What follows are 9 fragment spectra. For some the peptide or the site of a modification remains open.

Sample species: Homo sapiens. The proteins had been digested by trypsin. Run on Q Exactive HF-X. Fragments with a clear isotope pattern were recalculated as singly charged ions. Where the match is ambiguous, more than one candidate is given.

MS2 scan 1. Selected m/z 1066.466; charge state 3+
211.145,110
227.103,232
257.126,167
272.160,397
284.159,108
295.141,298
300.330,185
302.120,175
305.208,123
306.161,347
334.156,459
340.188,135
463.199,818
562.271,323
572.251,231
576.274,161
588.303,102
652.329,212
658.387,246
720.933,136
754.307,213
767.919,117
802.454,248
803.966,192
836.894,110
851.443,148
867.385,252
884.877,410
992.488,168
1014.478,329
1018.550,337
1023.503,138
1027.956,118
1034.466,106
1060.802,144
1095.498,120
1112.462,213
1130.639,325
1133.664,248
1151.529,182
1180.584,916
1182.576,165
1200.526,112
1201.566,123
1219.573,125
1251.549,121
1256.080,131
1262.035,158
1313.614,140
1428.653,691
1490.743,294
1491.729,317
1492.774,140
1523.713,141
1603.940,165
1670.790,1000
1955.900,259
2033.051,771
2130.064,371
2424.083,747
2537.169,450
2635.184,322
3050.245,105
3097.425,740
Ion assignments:
| m/z | ion |
|---|---|
| 306.16 | a2 |
| 334.16 | b2 |
| 463.20 | b3 |
| 562.27 | b4 |
| 572.25 | b9^2 |
| 576.27 | y10-H3PO4^2 |
| 658.39 | y5 |
| 884.88 | y15^2 |
| 1014.48 | y9-H3PO4 |
| 1112.46 | y9 |
| 1151.53 | y10-H3PO4 |
| 1200.53 | b10 |
| 1313.61 | b11 |
| 1428.65 | b12 |
| 1670.79 | y15-H3PO4 |
| 1955.90 | y18-H3PO4 |
| 2424.08 | y22-H3PO4 |
| 2537.17 | y23-H3PO4 |
Interpretation: FWEVISDEHGIDPTGTYHGDS[Phospho]DLQLER at M+1
Est. probability: 90%
Not ruled out: none close

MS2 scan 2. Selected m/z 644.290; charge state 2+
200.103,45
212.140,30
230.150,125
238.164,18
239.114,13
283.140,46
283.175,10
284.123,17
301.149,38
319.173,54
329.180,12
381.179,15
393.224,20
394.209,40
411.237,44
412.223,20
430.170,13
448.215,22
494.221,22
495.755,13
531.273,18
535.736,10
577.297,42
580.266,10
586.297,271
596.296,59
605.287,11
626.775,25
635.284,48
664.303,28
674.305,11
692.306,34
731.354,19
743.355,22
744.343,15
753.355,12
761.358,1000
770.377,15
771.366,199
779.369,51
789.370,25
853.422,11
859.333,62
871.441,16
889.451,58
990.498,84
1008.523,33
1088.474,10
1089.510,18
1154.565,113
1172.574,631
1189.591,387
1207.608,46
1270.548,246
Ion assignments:
| m/z | ion |
|---|---|
| 200.10 | b2 |
| 283.14 | b3-H2O |
| 284.12 | b3-NH3 |
| 301.15 | b3 |
| 319.17 | y3 |
| 381.18 | y7-H3PO4^2 |
| 411.24 | b4-H2O |
| 412.22 | b4-NH3 |
| 430.17 | y7^2 |
| 448.22 | y4 |
| 494.22 | y8^2 |
| 495.76 | y9-H3PO4^2 |
| 531.27 | y10-H3PO4^2 |
| 535.74 | y9-H2O^2 |
| 580.27 | y10^2 |
| 635.28 | precursor-H2O^2 |
| 664.30 | y6-H3PO4 |
| 761.36 | y7-H3PO4 |
| 859.33 | y7 |
| 871.44 | b8-H3PO4 |
| 889.45 | y8-H3PO4 |
| 990.50 | y9-H3PO4 |
| 1088.47 | y9 |
Interpretation: QATKPS[Phospho]FESGR
Est. probability: 99%
Not ruled out: none close

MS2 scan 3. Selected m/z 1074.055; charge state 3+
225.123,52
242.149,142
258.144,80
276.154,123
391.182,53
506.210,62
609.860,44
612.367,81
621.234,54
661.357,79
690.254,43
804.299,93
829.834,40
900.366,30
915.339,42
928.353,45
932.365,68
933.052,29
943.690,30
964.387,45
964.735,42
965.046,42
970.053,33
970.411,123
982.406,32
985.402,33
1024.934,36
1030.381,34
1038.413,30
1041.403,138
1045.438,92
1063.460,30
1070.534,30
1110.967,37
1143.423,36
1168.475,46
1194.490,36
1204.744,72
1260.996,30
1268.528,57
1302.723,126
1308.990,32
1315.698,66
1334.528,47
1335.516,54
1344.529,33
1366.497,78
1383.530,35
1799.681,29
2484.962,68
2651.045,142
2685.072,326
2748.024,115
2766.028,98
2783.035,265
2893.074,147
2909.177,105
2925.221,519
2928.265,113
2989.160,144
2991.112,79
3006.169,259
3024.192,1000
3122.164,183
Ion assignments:
| m/z | ion |
|---|---|
| 225.12 | b2-NH3 |
| 242.15 | b2 |
| 258.14 | y2-H2O |
| 276.15 | y2 |
| 391.18 | y3 |
| 506.21 | y4 |
| 621.23 | y5 |
| 690.25 | y6-H3PO4 |
| 804.30 | y7-H3PO4 |
| 932.37 | y8-H3PO4 |
| 1041.40 | precursor-H3PO4^3 |
| 1045.44 | y9-H3PO4 |
| 1110.97 | b19-H3PO4^2 |
| 1143.42 | y9 |
| 1308.99 | b22-H3PO4^2 |
| 1366.50 | b23-H3PO4^2 |
| 2484.96 | y21-H3PO4 |
Interpretation: IQNS[Phospho]DDEERAQGS[Phospho]DEDKLQNS[Phospho]DDDEK
Est. probability: 85%
Not ruled out: none close

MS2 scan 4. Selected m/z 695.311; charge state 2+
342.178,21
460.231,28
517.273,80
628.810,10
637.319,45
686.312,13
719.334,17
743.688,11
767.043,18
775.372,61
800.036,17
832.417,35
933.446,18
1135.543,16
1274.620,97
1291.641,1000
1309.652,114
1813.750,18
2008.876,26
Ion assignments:
| m/z | ion |
|---|---|
| 342.18 | y3-NH3 |
| 460.23 | b4-H3PO4 |
| 517.27 | y5 |
| 686.31 | precursor-H2O^2 |
| 719.33 | y7 |
| 775.37 | b7-H3PO4 |
| 832.42 | y8 |
| 933.45 | b9-H3PO4 |
| 1135.54 | y11-H3PO4 |
Interpretation: RGYT[Phospho]ISDSAPSR
Est. probability: 90%
Not ruled out: none close

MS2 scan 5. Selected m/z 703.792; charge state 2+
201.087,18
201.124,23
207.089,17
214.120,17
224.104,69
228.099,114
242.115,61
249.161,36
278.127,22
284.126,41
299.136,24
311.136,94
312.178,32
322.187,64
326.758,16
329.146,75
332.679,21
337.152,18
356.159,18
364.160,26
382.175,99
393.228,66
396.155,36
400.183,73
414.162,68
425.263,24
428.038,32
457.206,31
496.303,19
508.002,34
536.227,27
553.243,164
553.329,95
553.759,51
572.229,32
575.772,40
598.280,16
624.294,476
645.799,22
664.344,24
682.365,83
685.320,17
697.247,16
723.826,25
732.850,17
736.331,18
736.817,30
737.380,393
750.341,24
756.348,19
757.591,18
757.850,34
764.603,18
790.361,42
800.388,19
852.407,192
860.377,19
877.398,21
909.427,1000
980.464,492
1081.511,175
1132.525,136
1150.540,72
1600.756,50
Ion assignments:
| m/z | ion |
|---|---|
| 228.10 | b3-H3PO4 |
| 322.19 | y2 |
| 329.15 | b4-H3PO4 |
| 393.23 | y3 |
| 400.18 | b5-H3PO4 |
| 457.21 | b6-H3PO4 |
| 536.23 | y4-NH3 |
| 572.23 | b7-H3PO4 |
| 575.77 | y11-H3PO4^2 |
| 624.29 | y5 |
| 685.32 | b8-H3PO4 |
| 737.38 | y6 |
| 756.35 | b9-H3PO4 |
| 852.41 | y7 |
| 909.43 | y8 |
| 980.46 | y9 |
| 1081.51 | y10 |
| 1150.54 | y11-H3PO4 |
Interpretation: SAS[Phospho]TAGDIAC[Carbamidomethyl]AFR
Est. probability: 80%
Not ruled out: S[Phospho]ASTAGDIAC[Carbamidomethyl]AFR 15%

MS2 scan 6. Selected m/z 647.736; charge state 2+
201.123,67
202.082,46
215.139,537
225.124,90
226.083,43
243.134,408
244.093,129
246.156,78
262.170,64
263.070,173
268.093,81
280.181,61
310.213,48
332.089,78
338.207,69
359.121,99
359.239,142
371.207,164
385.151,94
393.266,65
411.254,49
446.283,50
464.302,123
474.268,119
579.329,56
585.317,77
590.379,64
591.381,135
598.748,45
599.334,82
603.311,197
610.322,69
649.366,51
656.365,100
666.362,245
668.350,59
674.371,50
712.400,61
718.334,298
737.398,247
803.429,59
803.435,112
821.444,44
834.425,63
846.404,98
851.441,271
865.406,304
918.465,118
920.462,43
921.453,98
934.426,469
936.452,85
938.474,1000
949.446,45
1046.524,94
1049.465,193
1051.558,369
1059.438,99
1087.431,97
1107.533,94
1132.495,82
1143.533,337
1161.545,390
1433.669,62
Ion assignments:
| m/z | ion |
|---|---|
| 246.16 | y2 |
| 263.07 | b2 |
| 332.09 | b3-H3PO4 |
| 359.24 | y3 |
| 474.27 | y4 |
| 598.75 | precursor-H3PO4^2 |
| 603.31 | y5 |
| 718.33 | y6 |
| 865.41 | y7 |
| 934.43 | y8-H3PO4 |
Interpretation: M[Oxidation]DS[Phospho]FDEDLAR
Est. probability: 99%
Not ruled out: none close

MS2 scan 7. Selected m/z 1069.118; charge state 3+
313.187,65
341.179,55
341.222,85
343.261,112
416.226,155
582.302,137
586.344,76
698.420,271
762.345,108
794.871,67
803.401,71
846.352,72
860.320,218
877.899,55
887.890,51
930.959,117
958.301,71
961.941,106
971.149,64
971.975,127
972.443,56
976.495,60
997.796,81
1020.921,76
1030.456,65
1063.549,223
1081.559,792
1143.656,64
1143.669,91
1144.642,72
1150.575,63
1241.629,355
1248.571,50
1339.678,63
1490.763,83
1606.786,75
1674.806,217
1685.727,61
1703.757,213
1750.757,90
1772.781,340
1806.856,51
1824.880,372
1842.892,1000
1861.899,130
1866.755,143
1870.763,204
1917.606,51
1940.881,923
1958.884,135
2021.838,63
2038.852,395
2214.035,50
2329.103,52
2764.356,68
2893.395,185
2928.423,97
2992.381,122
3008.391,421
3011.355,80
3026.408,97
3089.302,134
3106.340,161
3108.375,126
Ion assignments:
| m/z | ion |
|---|---|
| 416.23 | b4 |
| 582.30 | b6-H3PO4 |
| 698.42 | y6 |
| 846.35 | b8-H3PO4 |
| 887.89 | y16-H2O^2 |
| 976.50 | y8 |
| 1143.66 | y11-H3PO4 |
| 1241.63 | y11 |
| 1866.76 | b17-H3PO4 |
Interpretation: SATRPS[Phospho]PS[Phospho]PERSS[Phospho]TGPEPPAPT[Phospho]PLLAER
Est. probability: 15%
Not ruled out: SATRPS[Phospho]PS[Phospho]PERS[Phospho]STGPEPPAPT[Phospho]PLLAER 15%; SATRPS[Phospho]PS[Phospho]PERSST[Phospho]GPEPPAPT[Phospho]PLLAER 15%

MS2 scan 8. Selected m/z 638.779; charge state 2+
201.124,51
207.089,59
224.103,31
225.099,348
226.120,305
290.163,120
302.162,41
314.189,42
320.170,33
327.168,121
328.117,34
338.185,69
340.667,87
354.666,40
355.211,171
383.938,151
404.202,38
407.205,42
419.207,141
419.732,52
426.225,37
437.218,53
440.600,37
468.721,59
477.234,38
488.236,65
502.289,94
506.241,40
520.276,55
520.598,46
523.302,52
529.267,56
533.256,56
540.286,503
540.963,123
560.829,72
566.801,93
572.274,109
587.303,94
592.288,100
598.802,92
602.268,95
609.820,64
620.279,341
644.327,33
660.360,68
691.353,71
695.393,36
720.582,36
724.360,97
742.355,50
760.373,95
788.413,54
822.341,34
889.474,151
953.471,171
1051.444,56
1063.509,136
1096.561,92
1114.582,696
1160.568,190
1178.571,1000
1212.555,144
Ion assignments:
| m/z | ion |
|---|---|
| 226.12 | b2 |
| 327.17 | b3 |
| 355.21 | y3-CH4SO |
| 419.21 | y3 |
| 437.22 | b4-H2O |
| 477.23 | y8-H3PO4^2 |
| 488.24 | y4-H3PO4 |
| 587.30 | y5-H3PO4 |
| 592.29 | b5 |
| 691.35 | b6 |
| 724.36 | y6-H3PO4 |
| 760.37 | b7-H3PO4 |
| 822.34 | y6 |
| 953.47 | y8-H3PO4 |
| 1051.44 | y8 |
Interpretation: PQTQHVS[Phospho]PM[Oxidation]R
Est. probability: 99%
Not ruled out: none close

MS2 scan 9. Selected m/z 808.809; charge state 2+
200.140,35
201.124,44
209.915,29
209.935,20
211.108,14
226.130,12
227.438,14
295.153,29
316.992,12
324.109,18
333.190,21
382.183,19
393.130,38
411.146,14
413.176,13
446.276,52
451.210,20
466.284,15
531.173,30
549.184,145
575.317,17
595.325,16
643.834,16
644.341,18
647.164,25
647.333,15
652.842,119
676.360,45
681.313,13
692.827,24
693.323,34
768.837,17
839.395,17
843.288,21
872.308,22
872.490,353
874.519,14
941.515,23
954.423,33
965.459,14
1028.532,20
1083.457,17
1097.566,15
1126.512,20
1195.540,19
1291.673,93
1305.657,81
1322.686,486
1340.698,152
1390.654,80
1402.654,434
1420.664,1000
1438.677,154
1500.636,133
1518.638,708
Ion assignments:
| m/z | ion |
|---|---|
| 226.13 | b2-H3PO4 |
| 324.11 | b2 |
| 333.19 | y3 |
| 393.13 | b3-H3PO4 |
| 446.28 | y4 |
| 575.32 | y5 |
| 647.16 | b5-H3PO4 |
| 676.36 | y6 |
| 843.29 | b7-H3PO4 |
| 872.49 | y8 |
| 941.52 | y9-H3PO4 |
| 1126.51 | y10 |
| 1195.54 | y11-H3PO4 |
Interpretation: S[Phospho]RS[Phospho]SS[Phospho]PVTELASR
Est. probability: 80%
Not ruled out: S[Phospho]RS[Phospho]S[Phospho]SPVTELASR 5%